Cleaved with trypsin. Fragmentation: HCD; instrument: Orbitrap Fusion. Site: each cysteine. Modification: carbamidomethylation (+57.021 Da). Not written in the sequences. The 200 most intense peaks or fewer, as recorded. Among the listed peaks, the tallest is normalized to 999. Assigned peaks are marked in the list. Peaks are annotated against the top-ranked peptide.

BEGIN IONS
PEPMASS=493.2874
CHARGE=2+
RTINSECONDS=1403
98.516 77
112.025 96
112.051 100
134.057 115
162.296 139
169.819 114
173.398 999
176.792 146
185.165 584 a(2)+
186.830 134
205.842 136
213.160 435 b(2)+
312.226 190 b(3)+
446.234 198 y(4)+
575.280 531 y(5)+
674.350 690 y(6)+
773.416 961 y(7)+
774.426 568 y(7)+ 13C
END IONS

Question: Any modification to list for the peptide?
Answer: None.

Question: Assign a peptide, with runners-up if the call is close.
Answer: LVVVEAAER [confident]

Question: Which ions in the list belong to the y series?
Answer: y4, y5, y6 and y7.

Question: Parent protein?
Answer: GMP synthase [glutamine-hydrolyzing] (guaA, A0A0D8FXT2), residues 277 to 285.

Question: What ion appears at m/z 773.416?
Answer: m/z 773.416 is due to y(7)+, that is, the last 7 residues (VVEAAER), charge 1+.